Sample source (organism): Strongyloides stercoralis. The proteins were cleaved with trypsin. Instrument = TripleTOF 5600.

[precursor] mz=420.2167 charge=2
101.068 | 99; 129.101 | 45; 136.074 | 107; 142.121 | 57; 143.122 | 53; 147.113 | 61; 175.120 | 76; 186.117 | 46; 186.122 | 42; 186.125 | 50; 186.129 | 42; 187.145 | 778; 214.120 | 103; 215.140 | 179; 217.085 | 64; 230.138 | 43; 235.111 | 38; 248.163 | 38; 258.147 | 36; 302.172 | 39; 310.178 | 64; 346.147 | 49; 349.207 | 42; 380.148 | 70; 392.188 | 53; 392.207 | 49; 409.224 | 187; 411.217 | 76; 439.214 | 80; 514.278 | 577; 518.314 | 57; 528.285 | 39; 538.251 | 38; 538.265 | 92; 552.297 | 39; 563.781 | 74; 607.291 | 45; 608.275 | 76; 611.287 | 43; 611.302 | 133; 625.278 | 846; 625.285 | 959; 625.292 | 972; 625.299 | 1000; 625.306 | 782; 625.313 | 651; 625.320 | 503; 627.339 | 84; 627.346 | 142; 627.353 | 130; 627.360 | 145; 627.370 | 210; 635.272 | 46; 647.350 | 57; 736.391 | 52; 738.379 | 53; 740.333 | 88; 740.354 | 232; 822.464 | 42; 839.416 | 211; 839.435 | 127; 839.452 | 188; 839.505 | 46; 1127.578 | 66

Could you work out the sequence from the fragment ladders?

Converting the precursor at m/z 420.2167 (2+) to neutral mass gives 838.419 Da.

y series | from C-terminus | start H2O + H+ (19.018):
y1 175.120: +156.102 = R
y3 409.224: +234.104 = a gap consistent with A + Y, or F + S, or H + P
y4 538.265: +129.041 = E
y5 625.292: +87.027 = S
y6 738.379: +113.087 = L/I
The whole peptide (MH+) lies 101.05 above the last y ion, matching T

b series | from N-terminus | start H+ (1.007):
b2 215.140: +214.133 = a gap consistent with L/I + T
b3 302.172: +87.032 = S

Combined: TLSE<gap 234.104>R. These steps give only the mass of each gap. L stands for leucine or isoleucine, which have the same mass.

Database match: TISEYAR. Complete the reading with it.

234.104: YA, 234.100 by calculation
Its calculated mass is 838.418 Da, and the precursor gives 838.419.

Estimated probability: 0.99
Annotated peaks:
mz,ion
136.074,imm(Y)
175.120,y1+
187.145,a2+
215.140,b2+
302.172,b3+
380.148,internal-SEY
409.224,y3+
411.217,p-H2O++
538.265,y4+
607.291,y5-H2O+
608.275,y5-NH3+
625.292,y5+
738.379,y6+
839.435,p+